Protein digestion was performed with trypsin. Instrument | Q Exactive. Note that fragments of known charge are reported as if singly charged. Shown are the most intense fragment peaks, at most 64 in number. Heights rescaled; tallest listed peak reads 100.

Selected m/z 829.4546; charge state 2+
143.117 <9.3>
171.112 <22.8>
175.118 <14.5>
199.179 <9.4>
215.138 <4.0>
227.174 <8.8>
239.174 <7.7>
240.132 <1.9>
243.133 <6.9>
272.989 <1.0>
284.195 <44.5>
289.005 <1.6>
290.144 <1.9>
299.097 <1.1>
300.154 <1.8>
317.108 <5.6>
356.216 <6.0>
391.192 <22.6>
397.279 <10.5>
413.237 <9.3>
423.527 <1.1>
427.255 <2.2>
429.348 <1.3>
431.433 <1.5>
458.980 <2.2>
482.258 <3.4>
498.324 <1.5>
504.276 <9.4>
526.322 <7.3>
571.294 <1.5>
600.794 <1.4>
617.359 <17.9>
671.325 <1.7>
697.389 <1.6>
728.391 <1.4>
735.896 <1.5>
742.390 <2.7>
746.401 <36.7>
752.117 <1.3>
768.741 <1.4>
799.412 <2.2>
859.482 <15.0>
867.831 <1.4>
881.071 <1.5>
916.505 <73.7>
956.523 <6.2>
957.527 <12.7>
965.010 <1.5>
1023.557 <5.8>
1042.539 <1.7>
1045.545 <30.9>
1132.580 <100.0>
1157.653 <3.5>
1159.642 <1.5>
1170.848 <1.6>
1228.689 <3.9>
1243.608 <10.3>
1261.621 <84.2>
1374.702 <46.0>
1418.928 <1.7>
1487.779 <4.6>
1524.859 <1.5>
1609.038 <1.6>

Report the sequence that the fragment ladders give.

The precursor at m/z 829.4546 with charge 2+ has a neutral mass of 1656.895 Da.

y series, read from the C-terminus, beginning at water plus a proton (19.018):
y1 175.118: +156.100 = R
y2 290.144: +115.026 = D
y3 391.192: +101.048 = T
y4 504.276: +113.084 = L/I
y5 617.359: +113.083 = L/I
y6 746.401: +129.042 = E
y7 859.482: +113.081 = L/I
y8 916.505: +57.023 = G
y9 1045.545: +129.040 = E
y10 1132.580: +87.035 = S
y11 1261.621: +129.041 = E
y12 1374.702: +113.081 = L/I
y13 1487.779: +113.077 = L/I
MH+ minus the last y ion: 170.12 = tentatively A + V, or G + L/I, order unknown

Reading the b ions from the N-terminus, with a proton (1.007) as the start:
b2 171.112: +170.105 = tentatively A + V, or G + L/I, order unknown
b3 284.195: +113.083 = L/I
b4 397.279: +113.084 = L/I
b5 526.322: +129.043 = E
b7 742.390: +216.068 = tentatively D + T, or E + S, order unknown
b8 799.412: +57.022 = G

Reading, N- to C-terminus: <gap 170.105>LLESEGLELLTDR (unresolved stretches are given as masses). I and L are not distinguished.

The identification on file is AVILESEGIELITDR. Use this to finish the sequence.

The gap of 170.105 is AV, calculated 170.106.
The whole peptide comes to 1656.893 Da, against 1656.895 measured.

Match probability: 99%
Matched peaks:
a2+	143.117
b2+	171.112
y1+	175.118
internal IL-CO	199.179
internal IT	215.138
internal IL	227.174
internal LE	243.133
b3+	284.195
y2+	290.144
internal EGI	300.154
internal ILE	356.216
y3+	391.192
b4+	397.279
internal GIEL	413.237
a5+	498.324
y4+	504.276
b5+	526.322
y5+	617.359
y6-H2O+	728.391
b7+	742.390
y6+	746.401
b8+	799.412
y7+	859.482
y8+	916.505
y9+	1045.545
y10+	1132.580
y11-H2O+	1243.608
y11+	1261.621
y12+	1374.702
y13+	1487.779